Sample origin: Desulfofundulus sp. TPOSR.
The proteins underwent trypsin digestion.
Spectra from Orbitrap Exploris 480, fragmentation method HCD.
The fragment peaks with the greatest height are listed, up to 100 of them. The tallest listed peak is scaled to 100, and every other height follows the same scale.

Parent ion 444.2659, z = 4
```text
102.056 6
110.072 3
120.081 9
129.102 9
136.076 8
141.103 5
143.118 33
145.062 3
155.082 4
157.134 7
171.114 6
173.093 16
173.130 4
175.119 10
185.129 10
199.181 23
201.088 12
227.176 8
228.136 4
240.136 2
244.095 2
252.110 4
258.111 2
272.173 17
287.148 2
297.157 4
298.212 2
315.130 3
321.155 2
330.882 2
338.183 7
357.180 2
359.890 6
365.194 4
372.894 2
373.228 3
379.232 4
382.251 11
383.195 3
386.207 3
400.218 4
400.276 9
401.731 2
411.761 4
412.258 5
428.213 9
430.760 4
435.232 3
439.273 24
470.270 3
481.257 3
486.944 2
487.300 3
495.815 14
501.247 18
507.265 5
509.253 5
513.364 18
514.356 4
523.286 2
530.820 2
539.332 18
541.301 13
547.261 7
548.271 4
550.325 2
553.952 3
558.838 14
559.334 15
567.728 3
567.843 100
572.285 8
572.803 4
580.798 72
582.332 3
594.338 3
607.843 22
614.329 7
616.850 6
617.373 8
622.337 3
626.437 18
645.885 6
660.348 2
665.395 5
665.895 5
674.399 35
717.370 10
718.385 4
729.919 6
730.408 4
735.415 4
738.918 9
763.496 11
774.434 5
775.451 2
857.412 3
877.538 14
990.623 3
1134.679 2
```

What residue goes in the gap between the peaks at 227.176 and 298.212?
Observed 71.036, residue mass 71.037, matched to alanine (A).

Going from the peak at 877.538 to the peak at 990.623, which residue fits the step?
A difference of 113.085 is observed; it matches leucine or isoleucine (L/I), residue mass 113.084.

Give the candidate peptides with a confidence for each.
ILAEGGVGSINHLLKPR
Certainty: 99%

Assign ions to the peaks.
175.119 is y1, 272.173 is y2, 626.437 is y5, 763.496 is y6, 382.251 is y6^2+, 877.538 is y7, 439.273 is y7^2+, 990.623 is y8, 495.815 is y8^2+, 330.882 is y8^3+, 539.332 is y9^2+, 359.890 is y9^3+, 1134.679 is y10, 567.843 is y10^2+, 617.373 is y11^2+, 645.885 is y12^2+, 674.399 is y13^2+, 738.918 is y14^2+, 774.434 is y15^2+, 227.176 is b2, 298.212 is b3, 541.301 is b6, 430.760 is y7-NH3^2+, 487.300 is y8-NH3^2+, 530.820 is y9-NH3^2+, 558.838 is y10-H2O^2+, 559.334 is y10-NH3^2+, 665.395 is y13-H2O^2+, 729.919 is y14-H2O^2+, 730.408 is y14-NH3^2+, 523.286 is b6-H2O, 199.181 is a2, 145.062 is int GS, 157.134 is int LA-CO, 173.093 is int AE-CO, 185.129 is int LA, 201.088 is int AE, 228.136 is int IN, 244.095 is int EGG, 252.110 is int NH, 258.111 is int AEG, 315.130 is int AEGG, 365.194 is int INH, 102.056 is E immonium, 110.072 is H immonium, 665.895 is y13-H2O^2+ isotope

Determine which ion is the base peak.
For m/z 567.843, the assignment is y10^2+: the last 10 residues (GSINHLLKPR), charge 2+.

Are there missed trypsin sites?
None.